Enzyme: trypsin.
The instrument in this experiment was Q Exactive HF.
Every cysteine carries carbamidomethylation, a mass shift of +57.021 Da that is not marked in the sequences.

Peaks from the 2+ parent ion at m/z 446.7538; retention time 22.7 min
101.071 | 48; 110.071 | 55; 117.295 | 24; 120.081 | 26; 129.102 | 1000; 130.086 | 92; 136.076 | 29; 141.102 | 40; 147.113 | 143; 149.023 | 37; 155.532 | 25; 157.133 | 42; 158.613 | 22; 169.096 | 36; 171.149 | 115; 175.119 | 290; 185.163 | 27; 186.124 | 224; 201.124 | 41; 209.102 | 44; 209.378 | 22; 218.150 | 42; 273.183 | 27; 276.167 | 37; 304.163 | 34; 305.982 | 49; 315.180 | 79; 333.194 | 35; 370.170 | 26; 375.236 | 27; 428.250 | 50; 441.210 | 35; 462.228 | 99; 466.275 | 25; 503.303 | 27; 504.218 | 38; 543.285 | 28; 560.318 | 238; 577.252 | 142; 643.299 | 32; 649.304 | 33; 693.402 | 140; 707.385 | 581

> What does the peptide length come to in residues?
8 amino acid residues.

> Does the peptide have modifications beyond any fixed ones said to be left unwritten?
None.

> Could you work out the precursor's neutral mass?
The neutral mass is 891.493 Da, from (m/z − 1.00728) × 2.

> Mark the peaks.
101.071 (immonium Q), 120.081 (immonium F), 169.096 (b2-NH3), 175.119 (y1), 186.124 (b2), 276.167 (y2), 315.180 (b3-H2O), 333.194 (b3), 375.236 (y3), 543.285 (y5-NH3), 560.318 (y5), 707.385 (y6)

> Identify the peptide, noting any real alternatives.
GKFGQVTR
Confidence: 99%
Also possible: none in contention

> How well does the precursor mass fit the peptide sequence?
The calculated m/z comes out at 446.7536, for an error of +0.4 ppm.

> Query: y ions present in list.
y1, y2, y3, y5 and y6.